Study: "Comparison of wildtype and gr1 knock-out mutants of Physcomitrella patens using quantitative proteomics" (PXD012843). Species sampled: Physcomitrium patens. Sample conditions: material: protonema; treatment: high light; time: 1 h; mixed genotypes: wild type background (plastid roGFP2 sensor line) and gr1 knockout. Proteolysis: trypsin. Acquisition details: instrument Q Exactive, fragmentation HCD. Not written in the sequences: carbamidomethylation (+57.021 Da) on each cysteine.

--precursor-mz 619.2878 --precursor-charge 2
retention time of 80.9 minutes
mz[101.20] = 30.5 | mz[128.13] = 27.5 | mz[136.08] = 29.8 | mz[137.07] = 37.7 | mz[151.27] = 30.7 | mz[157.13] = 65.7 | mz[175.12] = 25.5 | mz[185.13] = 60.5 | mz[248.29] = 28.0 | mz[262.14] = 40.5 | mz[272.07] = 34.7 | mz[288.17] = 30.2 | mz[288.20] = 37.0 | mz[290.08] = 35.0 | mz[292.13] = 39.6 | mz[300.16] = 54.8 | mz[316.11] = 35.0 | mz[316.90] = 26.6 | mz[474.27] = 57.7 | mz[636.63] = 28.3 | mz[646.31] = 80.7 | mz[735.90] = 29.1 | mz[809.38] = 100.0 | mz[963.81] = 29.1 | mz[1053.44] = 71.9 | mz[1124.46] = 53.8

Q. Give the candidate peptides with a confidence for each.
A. IADEYGN(+0.98)GEIR, 98%

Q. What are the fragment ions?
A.
y1	175.12
y2	288.20
y4	474.27
y6	646.31
y7	809.38
y9	1053.44
b2	185.13
b3	300.16
a2	157.13
int(ADE)	316.11
imm Y	136.08

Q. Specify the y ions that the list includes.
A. y1, y2, y4, y6, y7 and y9.

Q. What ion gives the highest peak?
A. Ion: y7. m/z: 809.38. Corresponds to the last 7 residues (YGNGEIR), charge 1+.

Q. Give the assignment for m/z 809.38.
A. m/z 809.38 is assigned as y7, that is, the last 7 residues (YGNGEIR), charge 1+.

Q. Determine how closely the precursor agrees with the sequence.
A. theoretical_mz=619.2884; error=-1.0 ppm.